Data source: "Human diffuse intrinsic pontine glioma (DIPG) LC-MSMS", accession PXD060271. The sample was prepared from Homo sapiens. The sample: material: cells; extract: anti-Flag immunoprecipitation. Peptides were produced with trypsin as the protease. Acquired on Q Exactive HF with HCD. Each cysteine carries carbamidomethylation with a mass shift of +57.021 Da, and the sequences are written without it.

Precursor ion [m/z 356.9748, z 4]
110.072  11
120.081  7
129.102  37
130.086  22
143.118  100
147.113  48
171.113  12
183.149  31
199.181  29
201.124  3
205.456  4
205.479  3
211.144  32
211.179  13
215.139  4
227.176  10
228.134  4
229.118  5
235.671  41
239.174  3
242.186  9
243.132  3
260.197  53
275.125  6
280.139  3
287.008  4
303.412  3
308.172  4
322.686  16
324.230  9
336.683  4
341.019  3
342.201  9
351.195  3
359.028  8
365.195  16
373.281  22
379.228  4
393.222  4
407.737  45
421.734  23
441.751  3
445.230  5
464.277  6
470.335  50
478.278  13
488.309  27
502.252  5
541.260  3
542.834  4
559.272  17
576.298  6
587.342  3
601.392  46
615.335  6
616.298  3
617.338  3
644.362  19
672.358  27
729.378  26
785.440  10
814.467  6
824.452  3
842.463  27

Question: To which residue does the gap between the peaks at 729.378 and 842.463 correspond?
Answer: The observed gap, 113.085, agrees with the residue mass of leucine or isoleucine (L/I), 113.084.

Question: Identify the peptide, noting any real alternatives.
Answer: GIGIHHGGLLPILK, probability 99%

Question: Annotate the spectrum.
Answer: 110.072 is immonium H, 129.102 is y1-H2O+, 130.086 is y1-NH3+, 143.118 is a2+, 147.113 is y1+, 171.113 is b2+, 183.149 is LP-CO internal, 199.181 is LL-CO internal, 211.144 is LP internal, 227.176 is LL internal, 228.134 is b3+, 235.671 is y4++, 242.186 is y2-H2O+, 260.197 is y2+, 275.125 is HH internal, 308.172 is b6++, 324.230 is LLP internal, 336.683 is b7++, 365.195 is b8++, 373.281 is y3+, 421.734 is b9++, 445.230 is GIHH internal, 470.335 is y4+, 478.278 is b5+, 542.834 is y10++, 587.342 is a6+, 615.335 is b6+, 644.362 is a7+, 672.358 is b7+, 729.378 is b8+, 814.467 is a9+, 824.452 is b9-H2O+, 842.463 is b9+

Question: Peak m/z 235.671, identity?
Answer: That's y4++ at m/z 235.671, in other words the last 4 residues (PILK), charge 2+.

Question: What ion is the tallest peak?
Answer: The peak at m/z 143.118 belongs to a2+, i.e. the first 2 residues (GI), charge 1+, minus CO.

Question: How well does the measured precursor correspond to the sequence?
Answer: Calculated m/z: 356.9739; error: +2.6 ppm.

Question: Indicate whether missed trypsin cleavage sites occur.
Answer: It has none.